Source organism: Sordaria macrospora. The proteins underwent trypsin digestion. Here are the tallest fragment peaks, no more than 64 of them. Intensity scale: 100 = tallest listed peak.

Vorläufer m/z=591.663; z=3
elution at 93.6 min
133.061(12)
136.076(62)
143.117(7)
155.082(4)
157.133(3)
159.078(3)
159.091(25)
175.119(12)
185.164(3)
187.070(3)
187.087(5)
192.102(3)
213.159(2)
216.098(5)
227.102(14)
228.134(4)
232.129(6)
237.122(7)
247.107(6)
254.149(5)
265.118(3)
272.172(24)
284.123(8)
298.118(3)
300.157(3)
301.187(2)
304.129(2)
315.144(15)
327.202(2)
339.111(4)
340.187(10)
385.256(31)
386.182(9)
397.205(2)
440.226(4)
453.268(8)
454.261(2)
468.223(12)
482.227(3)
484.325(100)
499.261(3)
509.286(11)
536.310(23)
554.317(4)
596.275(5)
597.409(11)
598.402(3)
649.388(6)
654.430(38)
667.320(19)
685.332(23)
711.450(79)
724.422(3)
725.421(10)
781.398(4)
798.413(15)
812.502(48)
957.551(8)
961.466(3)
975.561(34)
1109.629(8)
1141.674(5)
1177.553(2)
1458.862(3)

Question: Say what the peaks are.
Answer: {"y1": 175.119, "y2": 272.172, "y3": 385.256, "y4": 484.325, "y5": 597.409, "y6": 654.430, "y7": 711.450, "y8": 812.502, "y9": 975.561, "b2": 187.070, "b3": 300.157, "b6": 685.332, "b7": 798.413, "b8": 961.466, "y9-H2O": 957.551, "y10-NH3^2+": 536.310, "y11-H2O": 1141.674, "b4-H2O": 468.223, "b5-H2O": 596.275, "b6-H2O": 667.320, "b7-NH3": 781.398, "a2": 159.078, "int IV-CO": 185.164, "int IV": 213.159, "int TGG": 216.098, "int GGI": 228.134, "int YT-CO": 237.122, "int YT-H2O": 247.107, "int YT": 265.118, "int WQ": 315.144, "int GGIV": 327.202, "int WQA": 386.182, "imm(Y)": 136.076, "imm(W)": 159.091}

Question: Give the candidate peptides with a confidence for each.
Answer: EGIWQAIYTGGIVLPR
Confidence in the match: high, 99%
Close rivals: none close

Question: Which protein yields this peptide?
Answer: Glycylpeptide N-tetradecanoyltransferase (SMACR_07452, A0A8S8ZCQ8), residues 319 to 334.